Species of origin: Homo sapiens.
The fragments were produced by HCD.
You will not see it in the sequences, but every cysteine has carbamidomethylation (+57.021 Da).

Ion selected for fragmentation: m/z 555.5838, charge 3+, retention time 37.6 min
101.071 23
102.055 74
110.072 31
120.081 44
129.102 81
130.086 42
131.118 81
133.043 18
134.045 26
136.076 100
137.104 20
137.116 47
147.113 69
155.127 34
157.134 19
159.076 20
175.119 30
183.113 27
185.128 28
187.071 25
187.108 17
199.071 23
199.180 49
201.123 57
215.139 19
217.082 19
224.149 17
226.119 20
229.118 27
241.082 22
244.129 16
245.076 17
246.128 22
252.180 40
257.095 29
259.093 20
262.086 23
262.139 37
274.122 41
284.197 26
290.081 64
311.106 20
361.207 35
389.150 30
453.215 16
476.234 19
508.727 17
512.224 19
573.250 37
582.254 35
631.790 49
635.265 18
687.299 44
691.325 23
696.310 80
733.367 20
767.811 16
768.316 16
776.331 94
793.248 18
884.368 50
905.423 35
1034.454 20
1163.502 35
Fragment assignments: Imm-E = 102.055, y1-H2O = 129.102, y1-NH3 = 130.086, Imm-C(cam) = 133.043, y1 = 147.113, y2-H2O = 244.129, a2 = 246.128, y2 = 262.139, b2 = 274.122, y3 = 361.207, int CQ(+0.98)V = 389.150, y8^2 = 453.215, y4 = 476.234, y9-H2O^2 = 508.727, y10-H2O^2 = 573.250, y10^2 = 582.254, y11^2 = 631.790, y12-H2O^2 = 687.299, y12^2 = 696.310, y6 = 733.367, y13-NH3^2 = 767.811, y13-NH3^2 isotope = 768.316, y13^2 = 776.331, y8 = 905.423, y9 = 1034.454, y10 = 1163.502
First choice: LCQ(+0.98)VEEGDKEDVDK
Confidence in the match: very high
Formula: C67H109N17O30S; Calculated mass: 1663.7247 Da; Precursor error: +2.9 ppm; Matched intensity: 46%; From protein: Aldehyde dehydrogenase 1A1 (ALDH1A1, P00352); Residues: 49-62; Protein's organism: Homo sapiens; Measured neutral mass: 1663.730 Da